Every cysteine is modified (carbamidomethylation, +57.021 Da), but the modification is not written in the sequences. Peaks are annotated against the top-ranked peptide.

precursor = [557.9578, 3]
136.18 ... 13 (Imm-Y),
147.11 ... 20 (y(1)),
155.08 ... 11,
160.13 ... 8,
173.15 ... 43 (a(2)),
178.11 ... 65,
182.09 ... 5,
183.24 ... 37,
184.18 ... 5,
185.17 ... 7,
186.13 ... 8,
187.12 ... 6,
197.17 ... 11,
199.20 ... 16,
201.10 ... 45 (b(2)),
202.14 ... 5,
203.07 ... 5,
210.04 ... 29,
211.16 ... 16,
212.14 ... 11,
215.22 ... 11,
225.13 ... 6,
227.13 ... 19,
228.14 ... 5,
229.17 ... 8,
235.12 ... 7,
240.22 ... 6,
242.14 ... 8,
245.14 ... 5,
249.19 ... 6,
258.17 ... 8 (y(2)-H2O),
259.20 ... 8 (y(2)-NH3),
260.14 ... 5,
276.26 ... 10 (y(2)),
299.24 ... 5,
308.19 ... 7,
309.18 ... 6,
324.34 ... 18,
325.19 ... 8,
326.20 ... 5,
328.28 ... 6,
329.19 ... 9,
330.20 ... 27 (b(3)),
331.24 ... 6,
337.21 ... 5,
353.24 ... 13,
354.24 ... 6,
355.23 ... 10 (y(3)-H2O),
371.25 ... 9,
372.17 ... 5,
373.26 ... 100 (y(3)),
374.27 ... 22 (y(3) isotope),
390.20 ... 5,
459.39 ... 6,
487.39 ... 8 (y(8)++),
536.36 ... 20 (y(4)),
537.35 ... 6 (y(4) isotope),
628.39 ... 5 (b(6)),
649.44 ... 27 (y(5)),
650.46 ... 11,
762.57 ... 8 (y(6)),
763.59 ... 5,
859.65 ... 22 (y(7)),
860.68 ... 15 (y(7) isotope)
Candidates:
1. AEEIQGANPILYPEK: very high
Elemental formula: C75H118N18O25 | Monoisotopic mass: 1670.8516 Da | Precursor mass error: +0.0 ppm | Explained intensity: 47% | Cleavages seen: 11 of 14 | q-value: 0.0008 | Precursor neutral mass: 1670.852 Da | Termini: one end was not made by the enzyme | Residues whose order the peaks leave open: A1-E2, I4-G6

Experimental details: Proteolytic enzyme: trypsin. The data were collected using HCD fragmentation. Fragments were measured at unit resolution, so match them within 0.5 m/z.